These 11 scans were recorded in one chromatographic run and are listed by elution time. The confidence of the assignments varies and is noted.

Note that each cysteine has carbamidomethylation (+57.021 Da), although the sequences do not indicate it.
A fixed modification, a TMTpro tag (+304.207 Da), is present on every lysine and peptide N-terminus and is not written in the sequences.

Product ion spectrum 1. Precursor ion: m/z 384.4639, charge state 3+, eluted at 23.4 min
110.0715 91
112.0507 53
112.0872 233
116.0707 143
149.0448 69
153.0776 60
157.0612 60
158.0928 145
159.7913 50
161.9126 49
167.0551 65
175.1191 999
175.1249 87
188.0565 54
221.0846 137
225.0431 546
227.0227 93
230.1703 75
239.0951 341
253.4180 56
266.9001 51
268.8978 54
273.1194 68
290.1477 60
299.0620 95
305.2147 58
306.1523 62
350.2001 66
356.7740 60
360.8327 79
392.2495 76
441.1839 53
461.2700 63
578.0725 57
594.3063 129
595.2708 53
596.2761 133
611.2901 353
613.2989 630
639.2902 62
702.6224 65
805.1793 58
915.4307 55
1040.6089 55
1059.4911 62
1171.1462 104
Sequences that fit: unassigned

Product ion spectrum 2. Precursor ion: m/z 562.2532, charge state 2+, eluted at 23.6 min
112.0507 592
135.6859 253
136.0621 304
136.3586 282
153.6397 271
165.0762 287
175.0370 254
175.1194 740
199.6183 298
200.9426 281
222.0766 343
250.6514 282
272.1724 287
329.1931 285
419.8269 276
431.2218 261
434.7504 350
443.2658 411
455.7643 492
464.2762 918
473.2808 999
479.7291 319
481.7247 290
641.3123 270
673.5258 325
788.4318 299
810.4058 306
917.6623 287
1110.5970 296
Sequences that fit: unknown

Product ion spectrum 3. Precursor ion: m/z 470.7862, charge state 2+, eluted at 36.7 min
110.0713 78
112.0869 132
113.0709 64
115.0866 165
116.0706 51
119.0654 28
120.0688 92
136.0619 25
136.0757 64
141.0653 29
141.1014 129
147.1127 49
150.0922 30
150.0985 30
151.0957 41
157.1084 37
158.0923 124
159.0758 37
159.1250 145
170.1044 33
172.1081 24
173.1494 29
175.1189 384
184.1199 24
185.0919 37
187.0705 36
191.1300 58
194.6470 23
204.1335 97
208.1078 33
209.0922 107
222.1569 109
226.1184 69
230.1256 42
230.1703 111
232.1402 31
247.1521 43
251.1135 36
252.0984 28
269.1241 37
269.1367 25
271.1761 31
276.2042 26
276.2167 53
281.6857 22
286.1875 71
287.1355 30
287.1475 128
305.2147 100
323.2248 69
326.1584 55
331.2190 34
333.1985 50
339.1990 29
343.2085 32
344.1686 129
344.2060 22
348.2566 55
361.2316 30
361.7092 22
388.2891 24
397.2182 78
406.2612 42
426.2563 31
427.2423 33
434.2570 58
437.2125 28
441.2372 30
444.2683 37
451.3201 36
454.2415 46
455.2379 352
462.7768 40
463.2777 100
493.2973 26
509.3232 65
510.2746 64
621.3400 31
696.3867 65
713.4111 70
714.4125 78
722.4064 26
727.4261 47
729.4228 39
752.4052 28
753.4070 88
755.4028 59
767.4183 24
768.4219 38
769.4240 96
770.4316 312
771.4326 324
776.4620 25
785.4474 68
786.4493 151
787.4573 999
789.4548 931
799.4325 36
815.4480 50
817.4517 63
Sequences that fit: not identified

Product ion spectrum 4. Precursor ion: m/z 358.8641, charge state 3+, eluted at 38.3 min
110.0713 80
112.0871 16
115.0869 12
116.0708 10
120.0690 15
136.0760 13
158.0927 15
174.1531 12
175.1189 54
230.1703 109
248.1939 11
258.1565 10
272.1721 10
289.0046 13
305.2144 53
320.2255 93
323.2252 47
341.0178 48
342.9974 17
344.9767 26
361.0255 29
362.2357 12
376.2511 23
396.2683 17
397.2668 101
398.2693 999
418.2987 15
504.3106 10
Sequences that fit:
1. LAGGHCR - unlikely, 35%
Interpreted peaks:
H immonium	110.0713
R-NH3 immonium	112.0871
y1-NH3	158.0927
y1	175.1189
tag ion	305.2144
b1	418.2987

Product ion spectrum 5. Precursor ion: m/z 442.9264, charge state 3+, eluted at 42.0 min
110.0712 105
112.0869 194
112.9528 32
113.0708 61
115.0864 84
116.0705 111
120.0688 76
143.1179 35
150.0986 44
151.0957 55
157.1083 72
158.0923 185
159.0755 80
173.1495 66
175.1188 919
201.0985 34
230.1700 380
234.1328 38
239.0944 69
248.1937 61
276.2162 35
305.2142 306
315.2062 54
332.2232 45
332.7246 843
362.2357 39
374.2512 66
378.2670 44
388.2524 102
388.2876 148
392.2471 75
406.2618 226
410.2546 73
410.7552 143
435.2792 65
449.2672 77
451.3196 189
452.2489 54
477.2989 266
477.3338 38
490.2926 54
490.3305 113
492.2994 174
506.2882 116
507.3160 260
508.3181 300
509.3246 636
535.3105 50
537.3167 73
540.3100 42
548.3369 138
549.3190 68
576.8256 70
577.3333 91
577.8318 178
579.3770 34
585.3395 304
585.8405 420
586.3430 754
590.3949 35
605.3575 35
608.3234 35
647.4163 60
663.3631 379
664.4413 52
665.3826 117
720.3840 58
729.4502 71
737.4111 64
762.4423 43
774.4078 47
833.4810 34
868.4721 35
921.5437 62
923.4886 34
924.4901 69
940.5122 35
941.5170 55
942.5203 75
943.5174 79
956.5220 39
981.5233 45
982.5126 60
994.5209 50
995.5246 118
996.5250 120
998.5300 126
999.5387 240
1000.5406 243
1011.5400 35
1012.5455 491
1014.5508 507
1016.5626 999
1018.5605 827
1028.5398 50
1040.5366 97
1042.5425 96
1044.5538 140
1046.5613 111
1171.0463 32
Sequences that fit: no reliable match
Seems to contain ions of: TAADGKR, charge 3, m/z 442.94; its peaks: y1 175.1188, b2 477.2989, b3 548.3369, b4 663.3631, y3 664.4413, b5 720.3840, y6 921.5437

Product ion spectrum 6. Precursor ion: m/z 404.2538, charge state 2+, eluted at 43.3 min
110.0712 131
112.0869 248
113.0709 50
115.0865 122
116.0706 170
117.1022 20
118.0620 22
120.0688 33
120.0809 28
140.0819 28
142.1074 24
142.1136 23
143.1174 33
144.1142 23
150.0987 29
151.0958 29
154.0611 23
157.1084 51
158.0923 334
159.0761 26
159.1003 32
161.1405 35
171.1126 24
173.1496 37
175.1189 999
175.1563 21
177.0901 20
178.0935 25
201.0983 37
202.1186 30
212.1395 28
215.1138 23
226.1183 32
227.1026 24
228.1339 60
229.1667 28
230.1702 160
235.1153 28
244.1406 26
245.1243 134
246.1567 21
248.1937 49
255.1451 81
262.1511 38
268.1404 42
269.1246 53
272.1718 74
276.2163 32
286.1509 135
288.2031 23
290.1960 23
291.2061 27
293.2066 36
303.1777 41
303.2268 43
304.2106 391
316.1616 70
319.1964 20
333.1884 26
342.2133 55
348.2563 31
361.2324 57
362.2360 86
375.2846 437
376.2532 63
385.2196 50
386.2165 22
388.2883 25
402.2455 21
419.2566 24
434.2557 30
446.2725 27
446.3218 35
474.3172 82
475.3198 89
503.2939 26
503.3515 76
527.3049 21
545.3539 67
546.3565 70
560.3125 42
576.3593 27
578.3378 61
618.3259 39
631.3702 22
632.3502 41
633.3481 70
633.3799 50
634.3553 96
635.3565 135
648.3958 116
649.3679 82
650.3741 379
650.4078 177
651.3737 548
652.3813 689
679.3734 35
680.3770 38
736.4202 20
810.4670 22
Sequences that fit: no confident match

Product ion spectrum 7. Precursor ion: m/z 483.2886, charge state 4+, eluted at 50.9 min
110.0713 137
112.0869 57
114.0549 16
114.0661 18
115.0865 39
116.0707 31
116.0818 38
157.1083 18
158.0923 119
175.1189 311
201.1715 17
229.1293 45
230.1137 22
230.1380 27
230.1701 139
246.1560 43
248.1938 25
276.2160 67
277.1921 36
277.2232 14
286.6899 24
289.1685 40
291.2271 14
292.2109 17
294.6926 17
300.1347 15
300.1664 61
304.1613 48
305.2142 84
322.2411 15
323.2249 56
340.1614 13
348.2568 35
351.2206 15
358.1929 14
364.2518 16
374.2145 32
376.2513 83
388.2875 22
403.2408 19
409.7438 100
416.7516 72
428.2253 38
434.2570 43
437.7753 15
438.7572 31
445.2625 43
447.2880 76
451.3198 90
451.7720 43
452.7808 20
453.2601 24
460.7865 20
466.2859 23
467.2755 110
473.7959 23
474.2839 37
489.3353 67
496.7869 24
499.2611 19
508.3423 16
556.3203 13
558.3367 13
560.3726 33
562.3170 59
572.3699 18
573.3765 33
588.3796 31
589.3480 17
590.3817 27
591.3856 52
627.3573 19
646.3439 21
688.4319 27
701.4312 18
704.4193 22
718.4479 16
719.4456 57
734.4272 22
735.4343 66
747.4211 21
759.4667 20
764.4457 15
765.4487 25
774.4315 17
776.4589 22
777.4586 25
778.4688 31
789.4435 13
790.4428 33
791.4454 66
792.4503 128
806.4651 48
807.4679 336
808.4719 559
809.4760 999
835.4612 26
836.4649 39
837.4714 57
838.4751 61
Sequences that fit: no peptide assigned

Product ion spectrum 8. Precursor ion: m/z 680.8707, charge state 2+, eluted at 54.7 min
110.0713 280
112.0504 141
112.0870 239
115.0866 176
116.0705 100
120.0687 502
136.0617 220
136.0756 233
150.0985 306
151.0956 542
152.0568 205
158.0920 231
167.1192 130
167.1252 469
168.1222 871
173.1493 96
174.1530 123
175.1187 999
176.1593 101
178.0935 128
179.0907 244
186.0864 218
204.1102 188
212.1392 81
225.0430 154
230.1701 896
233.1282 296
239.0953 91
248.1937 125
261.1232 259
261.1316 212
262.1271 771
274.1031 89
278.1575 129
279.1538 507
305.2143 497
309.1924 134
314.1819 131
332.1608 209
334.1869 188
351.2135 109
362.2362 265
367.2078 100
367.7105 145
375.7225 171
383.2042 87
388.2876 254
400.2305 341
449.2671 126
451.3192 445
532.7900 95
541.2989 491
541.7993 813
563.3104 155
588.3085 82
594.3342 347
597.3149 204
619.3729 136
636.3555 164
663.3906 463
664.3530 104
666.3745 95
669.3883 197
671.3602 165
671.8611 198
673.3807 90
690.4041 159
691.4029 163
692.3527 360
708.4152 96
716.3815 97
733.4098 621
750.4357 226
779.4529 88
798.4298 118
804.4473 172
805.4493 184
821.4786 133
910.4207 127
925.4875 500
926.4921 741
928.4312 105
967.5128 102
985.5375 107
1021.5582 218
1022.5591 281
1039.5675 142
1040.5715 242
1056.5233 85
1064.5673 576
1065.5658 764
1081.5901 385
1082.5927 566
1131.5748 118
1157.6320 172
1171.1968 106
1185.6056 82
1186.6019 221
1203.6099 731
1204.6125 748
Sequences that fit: unknown

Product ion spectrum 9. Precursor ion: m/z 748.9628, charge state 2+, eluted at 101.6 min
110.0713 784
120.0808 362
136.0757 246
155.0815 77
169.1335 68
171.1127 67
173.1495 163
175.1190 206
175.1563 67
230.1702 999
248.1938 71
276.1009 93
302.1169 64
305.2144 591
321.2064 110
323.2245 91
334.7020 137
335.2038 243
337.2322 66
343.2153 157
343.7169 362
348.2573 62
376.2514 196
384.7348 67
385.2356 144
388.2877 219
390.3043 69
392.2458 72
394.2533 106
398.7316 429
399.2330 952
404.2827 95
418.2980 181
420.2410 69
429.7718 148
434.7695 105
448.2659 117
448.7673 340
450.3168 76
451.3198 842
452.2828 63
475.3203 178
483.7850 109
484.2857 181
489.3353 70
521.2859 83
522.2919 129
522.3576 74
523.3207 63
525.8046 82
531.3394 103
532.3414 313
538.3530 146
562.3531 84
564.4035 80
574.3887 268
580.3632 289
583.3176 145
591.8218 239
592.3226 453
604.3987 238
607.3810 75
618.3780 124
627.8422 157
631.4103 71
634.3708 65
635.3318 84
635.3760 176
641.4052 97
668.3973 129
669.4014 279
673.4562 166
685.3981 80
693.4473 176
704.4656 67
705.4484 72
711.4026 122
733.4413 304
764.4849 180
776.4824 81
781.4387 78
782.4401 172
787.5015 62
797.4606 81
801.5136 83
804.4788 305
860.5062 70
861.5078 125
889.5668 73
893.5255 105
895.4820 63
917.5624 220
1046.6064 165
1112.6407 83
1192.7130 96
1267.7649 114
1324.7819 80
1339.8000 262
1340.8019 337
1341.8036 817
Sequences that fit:
1. ITDVALEK - likely, 75%
Interpreted peaks:
tag ion	305.2144
a1	390.3043
b1	418.2980
y1	451.3198
y2-H2O	562.3531
y2	580.3632
b3	634.3708
y3	693.4473
a4	705.4484
b4	733.4413
y4	764.4849
a5	776.4824
b5	804.4788
a6	889.5668
b6	917.5624
b7	1046.6064

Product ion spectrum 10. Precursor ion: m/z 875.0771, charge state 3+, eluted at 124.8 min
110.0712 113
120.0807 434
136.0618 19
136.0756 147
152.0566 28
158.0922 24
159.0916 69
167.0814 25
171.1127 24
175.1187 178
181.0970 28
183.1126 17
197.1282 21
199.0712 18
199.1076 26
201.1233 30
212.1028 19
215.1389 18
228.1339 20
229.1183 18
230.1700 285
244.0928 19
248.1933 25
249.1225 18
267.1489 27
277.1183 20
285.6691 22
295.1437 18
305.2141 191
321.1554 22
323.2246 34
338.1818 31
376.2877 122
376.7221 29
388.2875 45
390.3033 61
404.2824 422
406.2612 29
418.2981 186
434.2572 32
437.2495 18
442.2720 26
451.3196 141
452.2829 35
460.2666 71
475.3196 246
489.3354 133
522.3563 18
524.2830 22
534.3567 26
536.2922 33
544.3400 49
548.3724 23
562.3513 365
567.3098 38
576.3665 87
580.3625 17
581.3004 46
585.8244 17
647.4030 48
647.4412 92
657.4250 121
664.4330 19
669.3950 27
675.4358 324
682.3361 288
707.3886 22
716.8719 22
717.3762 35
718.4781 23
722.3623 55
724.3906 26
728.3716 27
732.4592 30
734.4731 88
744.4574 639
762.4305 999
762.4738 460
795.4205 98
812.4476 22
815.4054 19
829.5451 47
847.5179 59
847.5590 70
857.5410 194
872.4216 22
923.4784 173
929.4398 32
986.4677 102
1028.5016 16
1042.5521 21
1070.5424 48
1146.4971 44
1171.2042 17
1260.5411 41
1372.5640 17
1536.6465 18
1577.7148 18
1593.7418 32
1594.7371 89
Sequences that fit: no reliable match

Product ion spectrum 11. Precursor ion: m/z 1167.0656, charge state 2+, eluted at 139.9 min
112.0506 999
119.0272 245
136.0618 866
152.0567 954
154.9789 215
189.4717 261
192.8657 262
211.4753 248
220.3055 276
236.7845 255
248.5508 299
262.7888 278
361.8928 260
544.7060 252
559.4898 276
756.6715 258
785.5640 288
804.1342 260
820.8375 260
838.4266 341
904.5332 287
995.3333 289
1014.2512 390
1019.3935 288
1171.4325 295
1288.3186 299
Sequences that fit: unidentified

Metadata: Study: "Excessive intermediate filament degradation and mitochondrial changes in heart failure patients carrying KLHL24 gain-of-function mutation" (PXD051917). The sample was prepared from Homo sapiens. Protease used: trypsin. Setup: Orbitrap Exploris 480, HCD.